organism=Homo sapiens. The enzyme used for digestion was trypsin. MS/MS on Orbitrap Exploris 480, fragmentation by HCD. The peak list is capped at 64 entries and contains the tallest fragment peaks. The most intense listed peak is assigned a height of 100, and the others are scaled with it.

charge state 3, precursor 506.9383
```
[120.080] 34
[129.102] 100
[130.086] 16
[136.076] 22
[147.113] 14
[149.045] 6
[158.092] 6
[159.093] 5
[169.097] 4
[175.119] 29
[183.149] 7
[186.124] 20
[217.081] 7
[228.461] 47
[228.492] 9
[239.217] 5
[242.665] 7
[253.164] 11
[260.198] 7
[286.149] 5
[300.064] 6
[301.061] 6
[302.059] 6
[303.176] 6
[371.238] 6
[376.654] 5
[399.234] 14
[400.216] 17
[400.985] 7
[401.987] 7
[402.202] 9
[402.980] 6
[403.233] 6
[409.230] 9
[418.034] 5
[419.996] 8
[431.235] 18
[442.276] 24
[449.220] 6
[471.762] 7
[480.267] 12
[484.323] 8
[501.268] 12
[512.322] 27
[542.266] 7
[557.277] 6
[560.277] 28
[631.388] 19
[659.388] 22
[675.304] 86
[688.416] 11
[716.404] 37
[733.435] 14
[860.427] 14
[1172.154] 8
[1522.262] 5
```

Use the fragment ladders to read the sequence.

The precursor's neutral mass is 1517.793 Da, given m/z 506.9383 and charge 3+.

The y series goes from the C-terminus, and its starting value is water plus a proton (19.018):
y1 175.119: +156.101 = R
y2 303.176: +128.057 = Q
y3 431.235: +128.059 = Q
y4 560.277: +129.042 = E
y5 675.304: +115.027 = D
y7 860.427: +185.123 = a gap (could be G + K, in either order)
Difference between MH+ and the last y ion: 658.37 = a stretch of undetermined residues

b ladder, read from the N-terminal end, beginning with a proton (1.007):
b 399.234: +398.227 = a stretch of undetermined residues
b 512.322: +113.088 = L/I
b 659.388: +147.066 = F
b 716.404: +57.016 = G

From b 716.404, y 675.304 and the neutral mass: 128.10 = K

Result: [398.227 Da]LFGKDEQQR, incomplete where a mass is shown. L = Leu or Ile.

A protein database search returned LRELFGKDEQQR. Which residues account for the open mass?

- LRE: calculated 398.228, observed 398.227
Calculated mass 1517.795 Da; observed 1517.793 Da.

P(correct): 99%
Annotated peaks: 120.080 [Imm-F], 158.092 [y1-17], 175.119 [y1], 186.124 [internal GK], 253.164 [b2-17], 286.149 [y2-17], 303.176 [y2], 371.238 [a3], 399.234 [b3], 402.202 [y6^2+], 431.235 [y3], 480.267 [b8^2+], 484.323 [a4], 501.268 [precursor-17^3+], 512.322 [b4], 542.266 [y4-18], 560.277 [y4], 631.388 [a5], 659.388 [b5], 675.304 [y5], 688.416 [a6], 716.404 [b6], 860.427 [y7]